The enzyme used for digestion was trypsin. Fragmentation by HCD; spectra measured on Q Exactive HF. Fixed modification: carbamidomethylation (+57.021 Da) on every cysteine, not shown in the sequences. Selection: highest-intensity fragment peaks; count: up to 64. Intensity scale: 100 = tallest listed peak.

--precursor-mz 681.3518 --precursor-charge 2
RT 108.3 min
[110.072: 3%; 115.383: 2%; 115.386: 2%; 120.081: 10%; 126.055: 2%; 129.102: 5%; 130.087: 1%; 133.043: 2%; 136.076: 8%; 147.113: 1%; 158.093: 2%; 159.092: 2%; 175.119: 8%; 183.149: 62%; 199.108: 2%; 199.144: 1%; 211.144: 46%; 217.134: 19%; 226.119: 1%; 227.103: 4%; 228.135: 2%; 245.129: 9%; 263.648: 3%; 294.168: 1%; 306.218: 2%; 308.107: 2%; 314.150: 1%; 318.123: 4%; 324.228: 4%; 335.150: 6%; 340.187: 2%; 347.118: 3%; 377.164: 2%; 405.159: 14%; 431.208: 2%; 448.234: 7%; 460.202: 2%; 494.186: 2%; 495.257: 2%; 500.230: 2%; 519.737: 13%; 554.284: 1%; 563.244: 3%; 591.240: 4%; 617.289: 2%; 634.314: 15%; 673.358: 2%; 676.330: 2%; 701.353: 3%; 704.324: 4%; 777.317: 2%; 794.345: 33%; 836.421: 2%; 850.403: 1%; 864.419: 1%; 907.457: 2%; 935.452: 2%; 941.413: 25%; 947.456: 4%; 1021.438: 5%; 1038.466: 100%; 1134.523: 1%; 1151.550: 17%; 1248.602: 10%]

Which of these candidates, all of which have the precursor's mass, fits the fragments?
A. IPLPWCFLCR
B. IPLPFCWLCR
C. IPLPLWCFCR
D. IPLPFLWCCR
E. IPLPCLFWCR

Final answer: B, IPLPFCWLCR.

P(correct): 0.99
Peak assignments: y7 = 1038.466, a2 = 183.149, b2 = 211.144, y5 = 794.345, y6 = 941.413, int(PF-CO) = 217.134, y8 = 1151.550, y4 = 634.314, int(PFC) = 405.159, y7 2+ = 519.737, imm(F) = 120.081, y9 = 1248.602, int(PF) = 245.129, y1 = 175.119, y3 = 448.234, y2 = 335.150, y7-NH3 = 1021.438, int(PFCW) = 591.240, b3 = 324.228, y2-NH3 = 318.123, int(PFCWL) = 704.324, int(CW) = 347.118, int(CWL) = 460.202, y5-NH3 = 777.317, b3-H2O = 306.218, imm(C(cam)) = 133.043, int(FC) = 308.107, y3-NH3 = 431.208, imm(W) = 159.092, y1-NH3 = 158.093, int(FCW) = 494.186, y4-NH3 = 617.289, y8-NH3 = 1134.523